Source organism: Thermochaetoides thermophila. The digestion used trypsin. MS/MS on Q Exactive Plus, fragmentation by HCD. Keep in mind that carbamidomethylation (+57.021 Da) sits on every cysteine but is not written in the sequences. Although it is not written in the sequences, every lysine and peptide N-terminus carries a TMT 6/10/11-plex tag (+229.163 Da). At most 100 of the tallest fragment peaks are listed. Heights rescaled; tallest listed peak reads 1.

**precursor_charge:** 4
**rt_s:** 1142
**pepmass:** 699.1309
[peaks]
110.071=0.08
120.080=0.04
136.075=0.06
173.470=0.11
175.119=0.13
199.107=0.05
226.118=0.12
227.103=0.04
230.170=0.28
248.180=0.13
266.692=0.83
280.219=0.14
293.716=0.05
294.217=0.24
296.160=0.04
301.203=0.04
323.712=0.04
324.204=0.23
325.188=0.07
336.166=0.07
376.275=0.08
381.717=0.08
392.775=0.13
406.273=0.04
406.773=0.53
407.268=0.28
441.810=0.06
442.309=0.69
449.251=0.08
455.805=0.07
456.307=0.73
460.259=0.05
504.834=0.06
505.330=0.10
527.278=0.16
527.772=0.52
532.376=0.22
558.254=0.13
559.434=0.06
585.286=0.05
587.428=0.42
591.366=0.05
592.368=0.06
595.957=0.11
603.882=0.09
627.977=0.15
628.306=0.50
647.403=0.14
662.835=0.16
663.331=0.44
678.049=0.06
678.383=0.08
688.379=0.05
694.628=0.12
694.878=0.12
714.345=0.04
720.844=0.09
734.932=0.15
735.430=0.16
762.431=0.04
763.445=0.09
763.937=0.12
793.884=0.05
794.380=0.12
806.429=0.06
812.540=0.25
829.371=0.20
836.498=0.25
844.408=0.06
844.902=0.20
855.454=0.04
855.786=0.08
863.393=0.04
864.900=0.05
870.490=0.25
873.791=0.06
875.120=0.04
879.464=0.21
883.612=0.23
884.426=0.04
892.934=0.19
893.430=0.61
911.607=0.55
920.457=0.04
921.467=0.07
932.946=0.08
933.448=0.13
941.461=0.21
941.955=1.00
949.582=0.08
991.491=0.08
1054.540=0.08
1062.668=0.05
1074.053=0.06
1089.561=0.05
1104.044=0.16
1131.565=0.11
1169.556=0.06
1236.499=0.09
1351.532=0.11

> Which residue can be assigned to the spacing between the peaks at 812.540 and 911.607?
Spacing 99.067 -> valine (V), residue mass 99.068.

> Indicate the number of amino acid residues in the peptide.
A total of 18 residues.

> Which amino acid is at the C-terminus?
That is arginine (R).

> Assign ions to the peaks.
[(175.119, "y1 +R"), (532.376, "y2 +K"), (266.692, "y2 2+"), (647.403, "y3 +N[Deamidated]"), (324.204, "y3 2+"), (762.431, "y4 +D"), (381.717, "y4 2+"), (1054.540, "y6 +YE"), (527.772, "y6 2+"), (1169.556, "y7 +D"), (585.286, "y7 2+"), (663.331, "y9 2+ +GV"), (720.844, "y10 2+ +D"), (794.380, "y11 2+ +F"), (844.902, "y12 2+ +T"), (893.430, "y13 2+ +P"), (595.957, "y13 3+"), (941.955, "y14 2+ +P"), (628.306, "y14 3+"), (991.491, "y15 2+ +V"), (1104.044, "y17 2+ +PQ"), (587.428, "b1 +K"), (294.217, "b1 2+"), (812.540, "b3 +PQ"), (406.773, "b3 2+"), (911.607, "b4 +V"), (456.307, "b4 2+"), (504.834, "b5 2+ +P"), (603.882, "b7 2+ +PT"), (734.932, "b9 2+ +FD"), (763.445, "b10 2+ +G"), (870.490, "b12 2+ +VD"), (1074.053, "b15 2+ +YED"), (1131.565, "b16 2+ +N[Deamidated]"), (884.426, "y13-H2O 2+"), (932.946, "y14-H2O 2+"), (933.448, "y14-NH3 2+"), (559.434, "a1"), (883.612, "a4"), (694.628, "precursor-H2O 4+"), (694.878, "precursor-NH3 4+"), (199.107, "internal PT"), (226.118, "internal PQ"), (296.160, "internal PPT"), (325.188, "internal PQV"), (558.254, "internal PPTFD"), (120.080, "immonium F"), (136.075, "immonium Y"), (230.170, "intact tag"), (735.430, "b9 2+ isotope")]

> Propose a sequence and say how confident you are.
KPQVPPTFDGVDYEDN[Deamidated]KR, 99%